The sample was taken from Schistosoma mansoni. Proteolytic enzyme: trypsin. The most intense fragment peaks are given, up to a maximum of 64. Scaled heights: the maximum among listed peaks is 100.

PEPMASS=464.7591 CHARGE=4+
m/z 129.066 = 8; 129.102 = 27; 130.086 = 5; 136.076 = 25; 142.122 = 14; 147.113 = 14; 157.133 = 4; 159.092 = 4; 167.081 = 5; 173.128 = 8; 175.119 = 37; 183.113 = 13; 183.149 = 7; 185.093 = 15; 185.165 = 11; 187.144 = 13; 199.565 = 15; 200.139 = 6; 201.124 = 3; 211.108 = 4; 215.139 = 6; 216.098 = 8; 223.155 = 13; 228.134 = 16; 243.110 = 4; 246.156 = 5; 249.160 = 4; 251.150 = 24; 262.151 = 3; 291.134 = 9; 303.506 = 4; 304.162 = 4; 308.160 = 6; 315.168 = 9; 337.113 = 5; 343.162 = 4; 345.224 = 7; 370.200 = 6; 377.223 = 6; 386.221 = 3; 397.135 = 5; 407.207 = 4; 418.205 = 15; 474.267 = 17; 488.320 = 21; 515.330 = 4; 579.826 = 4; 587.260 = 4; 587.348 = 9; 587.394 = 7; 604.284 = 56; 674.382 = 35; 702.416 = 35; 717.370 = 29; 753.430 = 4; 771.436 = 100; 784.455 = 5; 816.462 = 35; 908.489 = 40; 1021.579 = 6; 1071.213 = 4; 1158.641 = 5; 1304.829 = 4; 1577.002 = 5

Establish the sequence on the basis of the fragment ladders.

Precursor neutral mass is 1855.007 Da (m/z 464.7591, charge state 4+).

y fragments, read from the C-terminus, starting with one water and one proton (19.018):
y1 175.119: +156.101 = R
y2 246.156: +71.037 = A
y3 345.224: +99.068 = V
y4 474.267: +129.043 = E
y5 587.348: +113.081 = L/I
y6 674.382: +87.034 = S
y7 771.436: +97.054 = P
y8 908.489: +137.053 = H
y9 1021.579: +113.090 = L/I
y10 1158.641: +137.062 = H
Intact peptide (MH+) less the final y ion: 697.37 = a gap, not read here

That gives (697.37 Da)HLHPSLEVAR; these steps do not settle the rest. L stands for leucine or isoleucine, which have the same mass.

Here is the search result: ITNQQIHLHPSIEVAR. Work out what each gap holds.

Gap 697.37 -> ITNQQI (697.376)
The peptide's calculated mass is 1855.006 Da.

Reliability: 0.99
Explained peaks:
  175.119 y1
  187.144 a2
  215.139 b2
  246.156 y2
  303.506 y8^3
  345.224 y3
  386.221 y7^2
  474.267 y4
  579.826 y10^2
  587.348 y5
  674.382 y6
  753.430 y7-H2O
  771.436 y7
  908.489 y8
  1021.579 y9
  1158.641 y10